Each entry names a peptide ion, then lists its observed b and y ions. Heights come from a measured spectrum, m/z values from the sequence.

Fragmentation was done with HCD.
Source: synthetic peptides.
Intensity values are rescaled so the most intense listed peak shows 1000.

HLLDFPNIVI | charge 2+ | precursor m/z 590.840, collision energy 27
m/z 132.102 intensidad 68 [y1]
m/z 231.170 intensidad 261 [y2]
m/z 362.195 intensidad 88 [b6^2]
m/z 419.216 intensidad 233 [b7^2]
m/z 475.758 intensidad 216 [b8^2]
m/z 479.261 intensidad 49 [b4]
m/z 626.330 intensidad 328 [b5]
m/z 837.425 intensidad 1000 [b7]
m/z 950.509 intensidad 779 [b8]
m/z 1049.578 intensidad 52 [b9]

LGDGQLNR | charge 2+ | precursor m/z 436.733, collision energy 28
m/z 171.113 intensidad 237 [b2]
m/z 175.119 intensidad 119 [y1]
m/z 286.140 intensidad 126 [b3]
m/z 289.162 intensidad 97 [y2]
m/z 380.191 intensidad 276 [y7^2]
m/z 402.246 intensidad 258 [y3]
m/z 530.305 intensidad 59 [y4]
m/z 584.304 intensidad 39 [b6]
m/z 587.326 intensidad 327 [y5]
m/z 702.353 intensidad 421 [y6]
m/z 759.374 intensidad 1000 [y7]

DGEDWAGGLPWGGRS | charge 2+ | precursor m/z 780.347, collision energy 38
m/z 106.050 intensidad 19 [y1]
m/z 173.056 intensidad 156 [b2]
m/z 302.098 intensidad 214 [b3]
m/z 319.172 intensidad 52 [y3]
m/z 376.194 intensidad 426 [y4]
m/z 417.125 intensidad 219 [b4]
m/z 562.273 intensidad 48 [y5]
m/z 572.288 intensidad 140 [y11^2]
m/z 603.205 intensidad 59 [b5]
m/z 659.326 intensidad 1000 [y6]
m/z 674.242 intensidad 56 [b6]
m/z 772.410 intensidad 99 [y7]
m/z 829.432 intensidad 210 [y8]
m/z 886.453 intensidad 808 [y9]
m/z 957.490 intensidad 680 [y10]
m/z 1143.569 intensidad 147 [y11]
m/z 1258.596 intensidad 83 [y12]

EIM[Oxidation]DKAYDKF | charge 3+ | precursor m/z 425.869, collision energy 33
m/z 166.086 intensidad 1000 [y1]
m/z 243.134 intensidad 37 [b2]
m/z 286.639 intensidad 48 [y4^2]
m/z 294.181 intensidad 618 [y2]
m/z 386.205 intensidad 172 [y6^2]
m/z 409.208 intensidad 633 [y3]
m/z 434.199 intensidad 52 [b7^2]
m/z 443.719 intensidad 264 [y7^2]
m/z 517.237 intensidad 304 [y8^2]
m/z 572.271 intensidad 378 [y4]
m/z 643.309 intensidad 381 [y5]
m/z 704.328 intensidad 20 [b6]
m/z 771.404 intensidad 71 [y6]
m/z 886.430 intensidad 51 [y7]

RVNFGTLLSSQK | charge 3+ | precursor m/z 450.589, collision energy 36
m/z 147.113 intensidad 419 [y1]
m/z 225.121 intensidad 26 [y4^2]
m/z 256.177 intensidad 42 [b2]
m/z 275.171 intensidad 140 [y2]
m/z 338.182 intensidad 50 [b6^2]
m/z 362.203 intensidad 320 [y3]
m/z 370.220 intensidad 931 [b3]
m/z 449.235 intensidad 1000 [y4]
m/z 517.288 intensidad 313 [b4]
m/z 562.320 intensidad 638 [y5]
m/z 574.310 intensidad 745 [b5]
m/z 675.357 intensidad 573 [b6]
m/z 788.441 intensidad 880 [b7]

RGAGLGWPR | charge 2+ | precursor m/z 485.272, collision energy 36
m/z 175.119 intensidad 628 [y1]
m/z 214.130 intensidad 7 [b2]
m/z 272.172 intensidad 371 [y2]
m/z 285.167 intensidad 10 [b3]
m/z 342.188 intensidad 67 [b4]
m/z 349.690 intensidad 33 [b7^2]
m/z 398.217 intensidad 40 [b8^2]
m/z 455.272 intensidad 167 [b5]
m/z 458.251 intensidad 97 [y3]
m/z 512.294 intensidad 1000 [b6]
m/z 515.273 intensidad 231 [y4]
m/z 628.357 intensidad 72 [y5]
m/z 685.378 intensidad 233 [y6]
m/z 698.373 intensidad 818 [b7]
m/z 756.415 intensidad 262 [y7]
m/z 795.426 intensidad 103 [b8]
m/z 813.437 intensidad 890 [y8]

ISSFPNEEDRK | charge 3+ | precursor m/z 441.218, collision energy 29
m/z 147.113 intensidad 11 [y1]
m/z 152.111 intensidad 11 [y2^2]
m/z 201.123 intensidad 83 [b2]
m/z 288.155 intensidad 5 [b3]
m/z 303.214 intensidad 92 [y2]
m/z 395.688 intensidad 21 [y6^2]
m/z 418.241 intensidad 43 [y3]
m/z 444.215 intensidad 1000 [y7^2]
m/z 517.749 intensidad 241 [y8^2]
m/z 547.283 intensidad 68 [y4]
m/z 561.265 intensidad 90 [y9^2]
m/z 604.781 intensidad 262 [y10^2]
m/z 646.320 intensidad 4 [b6]
m/z 676.326 intensidad 94 [y5]
m/z 790.369 intensidad 161 [y6]
m/z 887.422 intensidad 648 [y7]
m/z 1034.490 intensidad 29 [y8]

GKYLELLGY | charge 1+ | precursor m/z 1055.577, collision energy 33
m/z 182.081 intensidad 33 [y1]
m/z 186.124 intensidad 303 [b2]
m/z 239.103 intensidad 56 [y2]
m/z 349.187 intensidad 307 [b3]
m/z 352.187 intensidad 65 [y3]
m/z 462.271 intensidad 439 [b4]
m/z 465.271 intensidad 29 [y4]
m/z 591.314 intensidad 729 [b5]
m/z 704.398 intensidad 1000 [b6]
m/z 817.482 intensidad 651 [b7]
m/z 874.503 intensidad 161 [b8]